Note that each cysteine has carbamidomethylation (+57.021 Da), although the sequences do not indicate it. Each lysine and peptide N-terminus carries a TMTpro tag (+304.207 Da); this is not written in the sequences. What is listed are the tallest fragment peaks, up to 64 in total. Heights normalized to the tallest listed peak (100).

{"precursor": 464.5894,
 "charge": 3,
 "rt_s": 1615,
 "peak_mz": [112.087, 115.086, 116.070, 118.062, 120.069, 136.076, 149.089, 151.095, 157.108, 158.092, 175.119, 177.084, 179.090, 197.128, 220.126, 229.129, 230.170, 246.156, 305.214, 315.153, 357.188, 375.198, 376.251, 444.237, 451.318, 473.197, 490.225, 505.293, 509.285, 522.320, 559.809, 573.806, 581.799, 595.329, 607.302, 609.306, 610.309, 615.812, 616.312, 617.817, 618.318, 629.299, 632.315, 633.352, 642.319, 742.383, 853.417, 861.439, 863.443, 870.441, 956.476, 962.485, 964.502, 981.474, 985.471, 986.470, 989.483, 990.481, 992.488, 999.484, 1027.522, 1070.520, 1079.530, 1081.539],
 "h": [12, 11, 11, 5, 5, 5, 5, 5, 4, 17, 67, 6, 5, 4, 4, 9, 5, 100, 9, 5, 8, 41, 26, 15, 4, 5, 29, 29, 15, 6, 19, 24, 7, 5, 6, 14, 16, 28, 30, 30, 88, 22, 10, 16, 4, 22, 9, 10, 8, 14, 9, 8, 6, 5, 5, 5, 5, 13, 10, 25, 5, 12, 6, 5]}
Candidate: AEQLRDEAR [almost certain]
Modified residues: only the fixed ones
Molecular formula: C51[13C]7H99N17[15N]2O20
Cleavages seen: 7 of 8
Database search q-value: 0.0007
Organism: Homo sapiens
Measured neutral mass: 1390.746 Da
Residues the ladder does not order: L4-R5
Explained peaks: {"Imm-R-NH3": 112.087, "y1-H2O": 157.108, "y1-NH3": 158.092, "y1": 175.119, "y2-NH3": 229.129, "y2": 246.156, "cleaved tag": 305.214, "y5-NH3(2+)": 315.153, "y3-H2O": 357.188, "y3": 375.198, "b1": 376.251, "y7(2+)": 444.237, "y4-NH3": 473.197, "y4": 490.225, "b2": 505.293, "b6(2+)": 509.285, "b7(2+)": 573.806, "y5-NH3": 629.299, "b3": 633.352, "y6-NH3": 742.383, "y7-NH3": 870.441, "y8-NH3": 999.484}

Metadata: The material is from Homo sapiens. The protease here was trypsin. Precursors were fragmented using HCD; instrument: Orbitrap Exploris 480.